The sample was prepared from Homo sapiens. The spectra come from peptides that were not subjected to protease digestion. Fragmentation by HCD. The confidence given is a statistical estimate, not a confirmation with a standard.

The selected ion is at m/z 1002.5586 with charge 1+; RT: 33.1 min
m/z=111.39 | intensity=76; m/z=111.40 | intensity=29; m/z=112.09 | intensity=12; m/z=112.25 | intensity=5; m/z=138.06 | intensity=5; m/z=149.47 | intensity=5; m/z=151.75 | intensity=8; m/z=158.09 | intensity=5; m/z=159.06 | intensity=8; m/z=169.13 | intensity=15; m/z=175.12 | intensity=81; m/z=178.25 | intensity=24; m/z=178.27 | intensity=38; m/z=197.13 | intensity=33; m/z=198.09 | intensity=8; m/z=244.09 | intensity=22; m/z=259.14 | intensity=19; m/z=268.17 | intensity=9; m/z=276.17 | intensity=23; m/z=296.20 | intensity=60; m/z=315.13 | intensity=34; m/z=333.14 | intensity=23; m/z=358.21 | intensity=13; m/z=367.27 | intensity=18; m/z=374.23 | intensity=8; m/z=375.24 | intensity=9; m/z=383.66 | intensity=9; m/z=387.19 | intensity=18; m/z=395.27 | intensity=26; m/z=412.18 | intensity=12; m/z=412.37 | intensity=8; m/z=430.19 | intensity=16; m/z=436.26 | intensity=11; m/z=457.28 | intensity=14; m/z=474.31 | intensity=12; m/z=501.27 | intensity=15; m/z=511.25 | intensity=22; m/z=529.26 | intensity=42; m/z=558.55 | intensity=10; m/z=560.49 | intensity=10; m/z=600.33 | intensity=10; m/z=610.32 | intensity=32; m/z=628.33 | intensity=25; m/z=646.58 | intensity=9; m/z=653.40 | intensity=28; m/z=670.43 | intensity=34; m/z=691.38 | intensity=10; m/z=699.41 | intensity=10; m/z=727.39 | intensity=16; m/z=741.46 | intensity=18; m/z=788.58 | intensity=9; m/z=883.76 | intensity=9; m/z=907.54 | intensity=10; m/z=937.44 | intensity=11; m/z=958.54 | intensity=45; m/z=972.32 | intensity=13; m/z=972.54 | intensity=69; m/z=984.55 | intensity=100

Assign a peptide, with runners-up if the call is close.
SSSAPVVVTR
Confidence in the match: 0.99
Other contenders: none found

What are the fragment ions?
[(984.55, "precursor-H2O"), (175.12, "y1"), (296.20, "int. PVV"), (529.26, "b6"), (670.43, "y6"), (610.32, "b7-H2O"), (653.40, "y6-NH3"), (395.27, "int. PVVV"), (628.33, "b7"), (276.17, "y2"), (333.14, "b4"), (511.25, "b6-H2O"), (741.46, "y7"), (727.39, "b8"), (430.19, "b5"), (501.27, "a6"), (112.09, "R-NH3 immonium"), (412.18, "b5-H2O"), (474.31, "y4"), (375.24, "y3"), (268.17, "int. APV")]

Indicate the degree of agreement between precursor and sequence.
From the calculated m/z, 1002.5578, an error of +0.8 ppm follows.

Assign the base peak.
The signal at m/z 984.55 corresponds to precursor-H2O, namely the whole peptide after loss of water.